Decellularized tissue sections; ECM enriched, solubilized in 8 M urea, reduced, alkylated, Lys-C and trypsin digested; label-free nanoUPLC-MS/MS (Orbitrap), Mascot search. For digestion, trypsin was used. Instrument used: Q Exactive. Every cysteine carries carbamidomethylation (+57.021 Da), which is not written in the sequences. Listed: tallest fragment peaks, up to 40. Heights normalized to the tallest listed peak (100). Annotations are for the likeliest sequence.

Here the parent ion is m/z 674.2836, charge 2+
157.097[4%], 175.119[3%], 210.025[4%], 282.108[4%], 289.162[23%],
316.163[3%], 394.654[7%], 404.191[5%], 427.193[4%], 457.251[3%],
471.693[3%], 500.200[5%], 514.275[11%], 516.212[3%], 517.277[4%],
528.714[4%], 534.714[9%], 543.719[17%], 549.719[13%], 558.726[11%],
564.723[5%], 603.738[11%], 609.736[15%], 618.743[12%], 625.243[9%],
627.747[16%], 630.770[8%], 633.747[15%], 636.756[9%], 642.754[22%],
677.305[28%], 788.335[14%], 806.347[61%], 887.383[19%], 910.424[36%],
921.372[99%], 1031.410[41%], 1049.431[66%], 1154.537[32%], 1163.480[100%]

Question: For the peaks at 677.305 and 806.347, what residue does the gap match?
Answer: The distance between the peaks is 129.042, which fits the residue mass of glutamate (E), 129.043.

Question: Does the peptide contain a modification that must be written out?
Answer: No reportable modification.

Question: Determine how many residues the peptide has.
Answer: 11 residues long.

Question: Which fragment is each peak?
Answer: y1 = 175.119 | y2 = 289.162 | y3 = 404.191 | y4 = 517.277 | y5 = 677.305 | y6 = 806.347 | y7 = 921.372 | y8 = 1049.431 | y9 = 1163.480 | y10 2+ = 630.770 | b4 = 427.193 | y6-H2O = 788.335 | y8-H2O = 1031.410 | y8-H2O 2+ = 516.212 | b3-NH3 = 282.108 | a2 = 157.097

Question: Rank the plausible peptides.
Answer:
1. SPNQDECLDNR (prob. 99%)

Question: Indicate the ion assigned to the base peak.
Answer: m/z 1163.480 represents y9, namely the last 9 residues (NQDECLDNR), charge 1+.